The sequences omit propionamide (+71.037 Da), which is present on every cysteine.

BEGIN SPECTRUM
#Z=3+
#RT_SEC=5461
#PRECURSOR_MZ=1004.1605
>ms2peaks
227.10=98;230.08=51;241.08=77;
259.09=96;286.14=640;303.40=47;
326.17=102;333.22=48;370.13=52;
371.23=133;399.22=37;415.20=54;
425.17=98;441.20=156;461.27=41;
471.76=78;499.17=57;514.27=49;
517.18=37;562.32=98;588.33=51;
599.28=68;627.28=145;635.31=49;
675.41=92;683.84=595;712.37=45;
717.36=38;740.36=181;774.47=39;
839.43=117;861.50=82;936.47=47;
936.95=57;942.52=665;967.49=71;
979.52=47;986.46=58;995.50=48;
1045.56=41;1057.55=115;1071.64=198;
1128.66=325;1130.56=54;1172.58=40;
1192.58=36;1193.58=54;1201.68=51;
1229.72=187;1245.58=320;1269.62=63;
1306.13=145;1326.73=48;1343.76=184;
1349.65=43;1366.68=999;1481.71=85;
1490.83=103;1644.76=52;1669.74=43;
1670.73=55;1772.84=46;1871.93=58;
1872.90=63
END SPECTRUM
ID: GLDIPEVDWIVQYDPPDDPKEYIHR at M+1
ID confidence: moderate, 75%
Close rivals: GLDIPEVDWIVQ(deam)YDPPDDPKEYIHR (very weak, 15%)
A deamidated peptide is hard to tell from a heavier isotope of the unmodified one.
Fragment ions, taking the likeliest candidate: 227.10 internal-PE; 286.14 b3; 326.17 internal-DIP; 371.23 a4; 399.22 b4; 415.20 internal-DWI; 425.17 internal-DPPD; 441.20 internal-PEVD; 471.76 y7^2+; 514.27 internal-VDWI; 588.33 y4; 627.28 internal-PEVDW; 635.31 y10^2+; 683.84 y11^2+; 717.36 y5; 740.36 internal-PEVDWI; 839.43 b8; 936.47 y15^2+; 942.52 y7; 1057.55 y8; 1172.58 y9; 1269.62 y10; 1306.13 y21^2+; 1349.65 b23^2+; 1366.68 y11; 1481.71 y12; 1644.76 y13; 1772.84 y14

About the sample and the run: The origin of the sample is Homo sapiens. Conditions of this sample: material: anti-Flag immunoprecipitate from whole-cell lysate; extract: Flag affinity pull-down, SDS-PAGE gel bands. The protease here was trypsin. Mass spectrometer Q Exactive HF, fragmentation HCD.